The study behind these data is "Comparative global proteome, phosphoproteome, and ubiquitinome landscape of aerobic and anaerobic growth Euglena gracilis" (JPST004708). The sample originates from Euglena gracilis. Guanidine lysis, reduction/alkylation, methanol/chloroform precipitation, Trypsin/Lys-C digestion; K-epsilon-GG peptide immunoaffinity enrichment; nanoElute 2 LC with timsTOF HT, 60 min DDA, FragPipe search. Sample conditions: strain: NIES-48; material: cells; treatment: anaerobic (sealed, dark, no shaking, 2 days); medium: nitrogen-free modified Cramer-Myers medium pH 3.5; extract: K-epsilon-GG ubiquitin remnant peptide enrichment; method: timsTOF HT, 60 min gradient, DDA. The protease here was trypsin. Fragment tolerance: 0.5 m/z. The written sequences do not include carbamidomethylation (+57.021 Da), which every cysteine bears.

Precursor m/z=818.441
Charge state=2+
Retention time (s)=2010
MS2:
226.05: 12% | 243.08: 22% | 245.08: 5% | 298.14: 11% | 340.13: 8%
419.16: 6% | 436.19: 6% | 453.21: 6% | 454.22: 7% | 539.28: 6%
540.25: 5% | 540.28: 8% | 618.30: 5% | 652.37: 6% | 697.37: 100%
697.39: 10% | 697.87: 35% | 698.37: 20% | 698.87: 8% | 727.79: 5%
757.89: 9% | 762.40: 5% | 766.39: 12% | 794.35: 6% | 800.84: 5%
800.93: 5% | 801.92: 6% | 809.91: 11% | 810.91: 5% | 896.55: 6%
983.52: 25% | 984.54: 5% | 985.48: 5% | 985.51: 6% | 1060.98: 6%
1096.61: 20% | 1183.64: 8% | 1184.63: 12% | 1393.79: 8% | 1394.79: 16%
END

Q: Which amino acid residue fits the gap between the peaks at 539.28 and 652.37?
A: A residue mass of 113.08, that of leucine or isoleucine (L/I), matches the observed gap of 113.09.

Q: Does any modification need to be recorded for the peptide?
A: No.

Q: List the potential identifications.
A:
* NQPLSLETTINLHR (prob. 0.99)

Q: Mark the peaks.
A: y(4) (539.28) | y(5) (652.37) | y(8) (983.52) | y(9) (1096.61) | y(10) (1183.64) | y(12) (1393.79) | y(12)(2+) (697.37) | b(2) (243.08) | b(3) (340.13) | b(4) (453.21) | b(5) (540.28) | b(9) (984.54) | b(2)-NH3 (226.05) | b(4)-NH3 (436.19)

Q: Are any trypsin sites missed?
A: Missed sites: 0.